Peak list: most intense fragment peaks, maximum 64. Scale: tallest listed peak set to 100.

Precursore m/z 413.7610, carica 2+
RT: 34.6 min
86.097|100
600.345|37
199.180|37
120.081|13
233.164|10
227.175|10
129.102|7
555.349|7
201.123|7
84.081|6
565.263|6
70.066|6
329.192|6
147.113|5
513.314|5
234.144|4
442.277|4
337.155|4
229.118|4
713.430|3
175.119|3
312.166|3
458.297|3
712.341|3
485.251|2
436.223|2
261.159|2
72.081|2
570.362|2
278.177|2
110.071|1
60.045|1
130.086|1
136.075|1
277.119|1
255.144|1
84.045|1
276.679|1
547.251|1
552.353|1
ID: LLSALGPR
Est. probability: 0.99
Runners-up: -
Modifications: none; Theoretical neutral mass: 825.5072 Da; Mass error: +0.3 ppm; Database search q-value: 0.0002; From protein: Signal recognition particle subunit SRP21 (SRP21, P32342); Location: 67-74; Species: Saccharomyces cerevisiae; Residues the ladder does not order: none
Fragment matches: 175.12 y1; 329.19 y3; 442.28 y4; 513.31 y5; 600.35 y6; 713.43 y7; 227.18 b2; 555.35 b6; 255.14 y2-NH3; 312.17 y3-NH3; 199.18 a2; 201.12 int LS; 60.05 imm. S; 70.07 imm. P; 86.10 imm. L/I

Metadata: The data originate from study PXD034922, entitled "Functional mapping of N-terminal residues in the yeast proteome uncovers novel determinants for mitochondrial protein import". Organism: Saccharomyces cerevisiae. Recorded for this sample: strain: BY4741; material: cells; genotype: NAT3-protein A tagged; treatment: bait Nat3p (NatB); extract: IgG affinity purification of translating ribosomes (sel-TRAP). Digest: trypsin. Mass spectrometer: Q Exactive. Fragmentation method: HCD.